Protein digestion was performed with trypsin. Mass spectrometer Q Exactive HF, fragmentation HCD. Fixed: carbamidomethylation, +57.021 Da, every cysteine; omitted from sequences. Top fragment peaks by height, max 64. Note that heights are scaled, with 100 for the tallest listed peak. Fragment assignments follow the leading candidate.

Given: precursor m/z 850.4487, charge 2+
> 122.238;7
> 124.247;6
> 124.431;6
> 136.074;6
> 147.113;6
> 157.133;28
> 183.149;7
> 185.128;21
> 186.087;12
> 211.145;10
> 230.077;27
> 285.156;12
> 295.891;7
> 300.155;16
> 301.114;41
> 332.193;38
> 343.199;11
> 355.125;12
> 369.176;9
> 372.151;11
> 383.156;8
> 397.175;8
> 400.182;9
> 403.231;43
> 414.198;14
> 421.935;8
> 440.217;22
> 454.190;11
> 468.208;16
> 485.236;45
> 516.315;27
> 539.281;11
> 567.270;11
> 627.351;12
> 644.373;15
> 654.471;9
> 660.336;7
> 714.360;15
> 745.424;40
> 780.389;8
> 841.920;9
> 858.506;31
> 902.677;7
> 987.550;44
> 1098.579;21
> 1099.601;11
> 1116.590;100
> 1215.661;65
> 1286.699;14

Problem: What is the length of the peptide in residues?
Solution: A total of 16 residues.

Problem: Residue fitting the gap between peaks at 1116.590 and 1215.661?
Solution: Between the peaks lies a gap of 99.071, matching valine (V), for which the residue mass is 99.068.

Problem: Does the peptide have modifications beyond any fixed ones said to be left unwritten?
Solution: Nope.

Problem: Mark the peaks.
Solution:
| m/z | ion |
|---|---|
| 147.113 | y1 +K |
| 332.193 | y3 +GQ |
| 403.231 | y4 +A |
| 516.315 | y5 +I |
| 644.373 | y6 +Q |
| 745.424 | y7 +T |
| 858.506 | y8 +L |
| 987.550 | y9 +E |
| 1116.590 | y10 +E |
| 1215.661 | y11 +V |
| 1286.699 | y12 +A |
| 185.128 | b2 +AL |
| 300.155 | b3 +D |
| 414.198 | b4 +N |
| 485.236 | b5 +A |
| 627.351 | y6-NH3 |
| 1098.579 | y10-H2O |
| 397.175 | b4-NH3 |
| 468.208 | b5-NH3 |
| 157.133 | a2 |
| 186.087 | internal NA |
| 230.077 | internal DN |
| 285.156 | internal NAV |
| 301.114 | internal DNA |
| 343.199 | internal LTQ |
| 400.182 | internal DNAV |

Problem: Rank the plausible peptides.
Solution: ALDNAVEELTQIAGQK (confidence 99%)